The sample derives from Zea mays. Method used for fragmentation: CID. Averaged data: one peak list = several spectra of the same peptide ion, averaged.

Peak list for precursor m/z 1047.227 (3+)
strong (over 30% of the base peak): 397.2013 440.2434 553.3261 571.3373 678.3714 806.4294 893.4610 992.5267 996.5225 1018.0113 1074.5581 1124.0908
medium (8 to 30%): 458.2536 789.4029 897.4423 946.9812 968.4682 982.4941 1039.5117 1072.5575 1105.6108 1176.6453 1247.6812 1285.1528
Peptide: GSILSLPGGDVPPGGEFIQAAALVSQPALYSK (fairly confident)
Elemental formula: C143H227N35O44
Matched intensity: 70%
Cleavages seen: 10 of 31
Residues the ladder does not order: G1-S5, P7-V11, P12-A21, P27-L29, Y30-K32
What each peak is:
397.2013,y3
440.2434,b5-H2O
458.2536,b5
571.3373,b6
678.3714,y6
789.4029,y7-NH3
806.4294,y7
893.4610,y8
992.5267,y9
996.5225,b11
1072.5575,y21^2
1105.6108,y10
1176.6453,y11
1285.1528,y26^2